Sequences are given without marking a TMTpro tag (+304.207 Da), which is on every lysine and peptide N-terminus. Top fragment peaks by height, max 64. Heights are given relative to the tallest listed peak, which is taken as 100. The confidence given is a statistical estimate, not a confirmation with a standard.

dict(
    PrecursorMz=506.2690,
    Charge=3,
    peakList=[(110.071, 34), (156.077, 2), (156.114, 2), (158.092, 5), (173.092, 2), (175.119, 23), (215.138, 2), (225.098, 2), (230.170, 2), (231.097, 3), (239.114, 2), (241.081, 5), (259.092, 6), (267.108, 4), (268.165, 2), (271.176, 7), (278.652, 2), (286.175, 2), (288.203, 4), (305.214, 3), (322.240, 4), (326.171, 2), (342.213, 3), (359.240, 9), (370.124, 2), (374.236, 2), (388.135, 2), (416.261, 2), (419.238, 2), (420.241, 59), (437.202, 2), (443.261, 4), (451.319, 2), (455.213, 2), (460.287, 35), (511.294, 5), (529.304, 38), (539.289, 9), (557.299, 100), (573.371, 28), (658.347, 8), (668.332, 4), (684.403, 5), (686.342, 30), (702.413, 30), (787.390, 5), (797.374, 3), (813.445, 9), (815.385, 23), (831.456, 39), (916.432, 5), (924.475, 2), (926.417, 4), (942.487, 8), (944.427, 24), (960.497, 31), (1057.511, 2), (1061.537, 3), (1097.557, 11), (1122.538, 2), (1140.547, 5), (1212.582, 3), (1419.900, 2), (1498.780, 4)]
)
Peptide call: N[+0.9840]HEEEITALR, 99%
Intensity explained: 93%; Source protein: Keratin, type I cytoskeletal 19 (Krt19, P19001); Protein positions: 220-229; Residues the ladder does not order: none
Assigned peaks:
110.071: imm. H
158.092: y1-NH3
173.092: int. TA
175.119: y1
215.138: int. IT
231.097: int. EE-CO
239.114: int. HE-CO
241.081: int. EE-H2O
259.092: int. EE
267.108: int. HE
268.165: int. ITA-H2O
271.176: y2-NH3
286.175: int. ITA
288.203: y2
305.214: tag ion
342.213: y3-NH3
359.240: y3
370.124: int. EEE-H2O
388.135: int. EEE
420.241: b1
443.261: y4-NH3
460.287: y4
529.304: a2
539.289: b2-H2O
557.299: b2
573.371: y5
658.347: a3
668.332: b3-H2O
684.403: y6-H2O
686.342: b3
702.413: y6
787.390: a4
797.374: b4-H2O
813.445: y7-H2O
815.385: b4
831.456: y7
916.432: a5
926.417: b5-H2O
942.487: y8-H2O
944.427: b5
960.497: y8
1057.511: b6
1097.557: y9
1140.547: b7-H2O

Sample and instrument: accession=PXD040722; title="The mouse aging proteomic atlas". Sample species: Mus musculus. Recorded for this sample: strain: C57BL/6J; genotype: wild type; mixed in run: ages 6, 15, 24 and 30 months. For digestion, trypsin was used. What were the spectra measured on? Orbitrap Fusion Lumos.